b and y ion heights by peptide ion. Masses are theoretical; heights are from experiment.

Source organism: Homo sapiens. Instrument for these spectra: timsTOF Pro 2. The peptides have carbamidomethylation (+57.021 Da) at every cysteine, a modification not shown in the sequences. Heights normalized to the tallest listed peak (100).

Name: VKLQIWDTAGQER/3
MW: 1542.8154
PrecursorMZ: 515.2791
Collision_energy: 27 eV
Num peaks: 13
304.162 43 y2
341.255 37 b3
432.220 8 y3
489.242 100 y4
492.779 47 b8^2
528.298 10 b9^2
560.279 61 y5
582.397 20 b5
661.326 38 y6
722.881 15 y12^2
776.353 8 y7
883.504 36 b7
984.551 45 b8

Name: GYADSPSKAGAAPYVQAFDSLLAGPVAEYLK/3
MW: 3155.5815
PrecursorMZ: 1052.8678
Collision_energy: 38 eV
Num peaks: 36
260.197 70 y2
407.156 68 b4
423.260 9 y3
552.303 11 y4
587.280 50 b13^2
623.340 9 y5
678.273 9 b7
718.346 36 b15^2
782.376 9 b16^2
806.368 12 b8
817.894 55 b17^2
819.461 88 y7
876.483 97 y8
891.428 74 b18^2
934.427 37 b10
947.520 100 y9
948.942 42 b19^2
992.458 21 b20^2
1041.051 9 y19^2
1049.000 41 b21^2
1060.604 61 y10
1076.501 49 b12
1076.570 11 y20^2
1105.542 33 b22^2
1112.088 10 y21^2
1141.060 82 b23^2
1169.571 9 b24^2
1173.688 35 y11
1260.720 79 y12
1367.672 33 b28^2
1375.724 11 y27^2
1375.747 20 y13
1435.685 33 b15
1468.756 19 y29^2
1505.745 10 b30^2
1593.852 23 y15

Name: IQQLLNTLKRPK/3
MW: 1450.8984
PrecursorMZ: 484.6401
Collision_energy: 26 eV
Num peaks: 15
242.150 55 b2
244.166 29 y2
371.750 46 y6^2
400.267 12 y3
428.772 85 y7^2
485.314 56 y8^2
528.362 82 y4
541.856 65 y9^2
605.885 100 y10^2
641.446 75 y5
669.914 53 y11^2
742.493 58 y6
856.536 48 y7
969.620 37 y8
1082.704 11 y9

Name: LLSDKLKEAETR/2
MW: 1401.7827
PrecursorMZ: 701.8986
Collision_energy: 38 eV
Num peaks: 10
476.246 65 y4
557.329 52 b5
605.289 48 y5
670.413 33 b6
733.384 20 y6
798.508 14 b7
846.468 16 y7
974.563 65 y8
1089.590 36 y9
1176.622 100 y10

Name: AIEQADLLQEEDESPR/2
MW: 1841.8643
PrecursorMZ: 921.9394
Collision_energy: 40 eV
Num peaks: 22
272.172 42 y2
314.171 50 b3
359.204 42 y3
442.230 21 b4
488.246 24 y4
513.267 62 b5
603.273 100 y5
628.294 60 b6
732.316 23 y6
741.378 48 b7
854.462 24 b8
861.358 28 y7
982.520 24 b9
989.417 79 y8
1102.501 45 y9
1111.563 31 b10
1215.585 30 y10
1240.606 14 b11
1330.612 19 y11
1401.649 41 y12
1484.675 15 b13
1529.708 31 y13

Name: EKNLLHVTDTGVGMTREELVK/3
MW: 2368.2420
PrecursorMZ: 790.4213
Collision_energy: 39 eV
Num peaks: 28
246.181 12 y2
368.211 25 b6^2
372.188 30 b3
468.269 14 b8^2
485.272 59 b4
503.273 72 y8^2
581.318 31 y10^2
598.356 34 b5
609.829 23 y11^2
660.353 92 y12^2
735.415 47 b6
768.390 80 y14^2
773.452 14 y6
817.925 83 y15^2
834.483 26 b7
886.454 98 y16^2
941.478 35 b17^2
942.996 47 y17^2
999.538 41 y18^2
1005.999 11 b18^2
1050.558 11 b9
1056.560 15 y19^2
1062.541 35 b19^2
1062.561 33 y9
1112.076 100 b20^2
1161.630 47 y10
1208.627 11 b11
1434.726 56 y13

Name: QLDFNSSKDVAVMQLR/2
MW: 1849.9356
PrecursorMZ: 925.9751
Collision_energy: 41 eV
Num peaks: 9
288.203 52 y2
547.302 87 y4
618.288 18 b5
646.370 41 y5
717.408 100 y6
816.476 61 y7
931.503 41 y8
1146.630 18 y10
1435.689 39 b13

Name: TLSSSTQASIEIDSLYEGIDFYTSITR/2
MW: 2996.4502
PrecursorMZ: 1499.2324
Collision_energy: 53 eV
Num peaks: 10
389.251 100 y3
476.283 11 y4
577.330 49 y5
976.495 35 b10
1002.489 29 y8
1172.595 27 y10
1420.680 31 b14
1533.764 11 b15
1577.785 22 y13
1664.817 46 y14

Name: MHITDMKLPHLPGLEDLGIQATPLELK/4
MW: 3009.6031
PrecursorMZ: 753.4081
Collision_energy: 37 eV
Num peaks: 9
300.192 100 y5^2
382.191 55 b3
598.265 8 b5
599.376 37 y5
771.461 22 y7
899.520 33 y8
914.958 16 b16^2
971.500 10 b17^2
1000.011 35 b18^2

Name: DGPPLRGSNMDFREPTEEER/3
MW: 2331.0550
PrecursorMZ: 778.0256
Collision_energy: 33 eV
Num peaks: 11
304.162 12 y2
562.247 66 y4
596.783 80 y9^2
760.347 15 y6
780.400 45 b8
786.865 55 b14^2
894.443 77 b9
950.436 50 b17^2
1014.958 100 b18^2
1025.483 34 b10
1140.510 12 b11

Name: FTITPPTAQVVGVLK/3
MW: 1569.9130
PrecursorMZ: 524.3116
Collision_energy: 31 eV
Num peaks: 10
307.715 92 y6^2
416.287 57 y4
463.255 100 b4
506.314 98 y10^2
515.355 65 y5
554.840 43 y11^2
614.424 22 y6
742.482 82 y7
914.567 20 y9
1011.620 47 y10